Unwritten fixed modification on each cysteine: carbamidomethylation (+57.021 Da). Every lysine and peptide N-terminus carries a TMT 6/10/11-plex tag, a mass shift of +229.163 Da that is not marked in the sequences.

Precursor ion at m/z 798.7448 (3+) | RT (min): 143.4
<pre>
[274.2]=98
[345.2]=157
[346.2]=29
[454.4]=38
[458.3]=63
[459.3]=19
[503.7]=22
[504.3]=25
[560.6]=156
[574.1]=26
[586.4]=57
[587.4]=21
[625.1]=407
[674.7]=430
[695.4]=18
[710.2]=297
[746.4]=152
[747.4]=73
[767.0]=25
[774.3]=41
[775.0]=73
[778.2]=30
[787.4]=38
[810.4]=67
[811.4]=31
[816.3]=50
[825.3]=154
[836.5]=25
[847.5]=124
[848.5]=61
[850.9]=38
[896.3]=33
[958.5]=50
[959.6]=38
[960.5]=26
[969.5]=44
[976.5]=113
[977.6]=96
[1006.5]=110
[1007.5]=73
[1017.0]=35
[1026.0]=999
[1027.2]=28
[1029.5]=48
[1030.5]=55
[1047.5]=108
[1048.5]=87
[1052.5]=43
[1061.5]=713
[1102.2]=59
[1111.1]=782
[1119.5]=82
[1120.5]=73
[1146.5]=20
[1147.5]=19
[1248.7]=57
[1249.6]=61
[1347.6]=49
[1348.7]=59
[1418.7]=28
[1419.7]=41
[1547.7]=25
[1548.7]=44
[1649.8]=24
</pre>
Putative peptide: QYSSDPVIEVAETCQLAVR, probability 99%
Monoisotopic mass: 2393.2100 Da; Intensity explained: 64%; Backbone bonds with an ion: 13 of 18; Species: Homo sapiens
Peaks accounted for:
<pre>
[274.2]=98 y2
[345.2]=157 y3
[346.2]=29 ?
[454.4]=38 ?
[458.3]=63 y4
[459.3]=19 y4 iso1
[503.7]=22 ?
[504.3]=25 b2-NH3
[560.6]=156 b8²⁺
[574.1]=26 y10²⁺
[586.4]=57 y5
[587.4]=21 y5 iso1
[625.1]=407 b9²⁺
[674.7]=430 b10²⁺
[695.4]=18 b4
[710.2]=297 b11²⁺
[746.4]=152 y6
[747.4]=73 y6 iso1
[767.0]=25 ?
[774.3]=41 b12²⁺
[775.0]=73 ?
[778.2]=30 ?
[787.4]=38 ?
[810.4]=67 b5
[811.4]=31 b5 iso1
[816.3]=50 ?
[825.3]=154 b13²⁺
[836.5]=25 ?
[847.5]=124 y7
[848.5]=61 y7 iso1
[850.9]=38 y15²⁺
[896.3]=33 ?
[958.5]=50 y8-H2O
[959.6]=38 ?
[960.5]=26 ?
[969.5]=44 ?
[976.5]=113 y8
[977.6]=96 ?
[1006.5]=110 b7
[1007.5]=73 b7 iso1
[1017.0]=35 ?
[1026.0]=999 b16²⁺
[1027.2]=28 ?
[1029.5]=48 y9-H2O
[1030.5]=55 y9-NH3
[1047.5]=108 y9
[1048.5]=87 y9 iso1
[1052.5]=43 ?
[1061.5]=713 ?
[1102.2]=59 ?
[1111.1]=782 ?
[1119.5]=82 b8
[1120.5]=73 b8 iso1
[1146.5]=20 y10
[1147.5]=19 ?
[1248.7]=57 b9
[1249.6]=61 ?
[1347.6]=49 b10
[1348.7]=59 ?
[1418.7]=28 b11
[1419.7]=41 ?
[1547.7]=25 b12
[1548.7]=44 ?
[1649.8]=24 ?
</pre>

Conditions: Organism(s): Homo sapiens. Sample conditions: run type: fraction series; strain: Jurkat; material: cells; health: T-cell acute lymphoblastic leukemia cell line; time: 4 hours; tmt channels: vehicle (DMSO) x3, ALV1 1 µM, ALV2 1 µM; fraction: 5. The digesting enzyme was trypsin. MS/MS on Orbitrap Fusion Lumos, fragmentation by CID. MS2 resolution: low (0.5 m/z tolerance).